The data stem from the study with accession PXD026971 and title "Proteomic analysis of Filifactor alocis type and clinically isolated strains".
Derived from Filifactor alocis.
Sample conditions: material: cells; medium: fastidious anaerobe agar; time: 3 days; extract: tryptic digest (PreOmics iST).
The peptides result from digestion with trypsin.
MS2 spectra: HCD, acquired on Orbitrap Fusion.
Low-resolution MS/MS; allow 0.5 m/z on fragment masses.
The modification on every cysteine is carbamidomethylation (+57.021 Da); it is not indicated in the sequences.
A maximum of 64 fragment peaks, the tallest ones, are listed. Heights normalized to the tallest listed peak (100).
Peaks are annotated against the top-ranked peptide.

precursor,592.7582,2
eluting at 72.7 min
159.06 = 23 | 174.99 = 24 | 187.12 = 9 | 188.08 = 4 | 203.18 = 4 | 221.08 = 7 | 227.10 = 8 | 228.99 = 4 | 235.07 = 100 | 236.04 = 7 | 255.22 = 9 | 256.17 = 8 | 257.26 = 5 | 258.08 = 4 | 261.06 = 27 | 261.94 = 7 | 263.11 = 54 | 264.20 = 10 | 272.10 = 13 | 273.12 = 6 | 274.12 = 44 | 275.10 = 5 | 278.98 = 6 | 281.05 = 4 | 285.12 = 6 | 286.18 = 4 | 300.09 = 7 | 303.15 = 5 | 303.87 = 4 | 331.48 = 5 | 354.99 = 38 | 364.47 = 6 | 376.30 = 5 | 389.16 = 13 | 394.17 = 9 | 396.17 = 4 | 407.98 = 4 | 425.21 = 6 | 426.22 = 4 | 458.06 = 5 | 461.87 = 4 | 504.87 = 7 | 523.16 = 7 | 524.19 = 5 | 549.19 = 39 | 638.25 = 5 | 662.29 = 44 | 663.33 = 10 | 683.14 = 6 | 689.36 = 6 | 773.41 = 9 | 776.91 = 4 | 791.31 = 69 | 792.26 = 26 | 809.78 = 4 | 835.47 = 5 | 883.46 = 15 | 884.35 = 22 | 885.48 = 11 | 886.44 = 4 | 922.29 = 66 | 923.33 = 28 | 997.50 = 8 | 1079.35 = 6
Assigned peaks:
y1 +R: 174.99
y2 +V: 274.12
y3 +D: 389.16
y4 +C: 549.19
y5 +I: 662.29
y6 +E: 791.31
y6++: 396.17
y7 +M: 922.29
b2 +DF: 263.11
b3 +M: 394.17
b4 +E: 523.16
a2: 235.07
y5 isotope: 663.33
y6 isotope: 792.26
y7 isotope: 923.33
Ranked matches: {"DFMEICDVR": 0.99}
Calculated monoisotopic mass: 1183.5002 Da; Precursor mass error: +1.4 ppm; Explained intensity: 58%; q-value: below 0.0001; Source protein: Uncharacterized protein (HMPREF0389_00225, D6GRL9); Organism: Filifactor alocis; Observed mass: 1183.502 Da